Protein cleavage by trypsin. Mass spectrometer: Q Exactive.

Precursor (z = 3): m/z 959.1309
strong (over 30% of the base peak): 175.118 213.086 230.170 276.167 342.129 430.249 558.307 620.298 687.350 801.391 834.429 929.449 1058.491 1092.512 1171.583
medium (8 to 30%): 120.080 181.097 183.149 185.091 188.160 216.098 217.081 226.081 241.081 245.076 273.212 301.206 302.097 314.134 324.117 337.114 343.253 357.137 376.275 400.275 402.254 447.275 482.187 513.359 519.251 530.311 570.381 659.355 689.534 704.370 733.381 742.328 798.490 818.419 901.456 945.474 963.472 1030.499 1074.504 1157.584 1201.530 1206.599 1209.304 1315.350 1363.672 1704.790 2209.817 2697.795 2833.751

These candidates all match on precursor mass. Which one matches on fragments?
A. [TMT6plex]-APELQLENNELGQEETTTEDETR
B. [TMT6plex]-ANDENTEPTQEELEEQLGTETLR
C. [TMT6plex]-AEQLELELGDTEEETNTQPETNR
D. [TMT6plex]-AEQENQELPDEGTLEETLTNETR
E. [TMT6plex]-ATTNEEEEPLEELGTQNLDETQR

Pick D, [TMT6plex]-AEQENQELPDEGTLEETLTNETR. Looking at matched b and y ions, we get 3 for A, 3 for B, 5 for C, 18 for D and 3 for E.

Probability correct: 99%
Fragment ions: 175.118 is y1, 185.091 is int. PD-CO, 213.086 is int. PD, 216.098 is int. TN, 217.081 is int. DE-CO, 230.170 is intact tag, 245.076 is int. DE, 273.212 is a1, 276.167 is y2, 301.206 is b1, 302.097 is int. DEG, 324.117 is int. PDE-H2O, 342.129 is int. PDE, 402.254 is a2, 430.249 is b2, 519.251 is y4, 530.311 is a3, 558.307 is b3, 620.298 is y5, 659.355 is a4, 687.350 is b4, 733.381 is y6, 801.391 is b5, 834.429 is y7, 901.456 is a6, 929.449 is b6, 963.472 is y8, 1030.499 is a7, 1058.491 is b7, 1074.504 is y9-H2O, 1092.512 is y9, 1171.583 is b8, 1363.672 is y12, 1704.790 is y15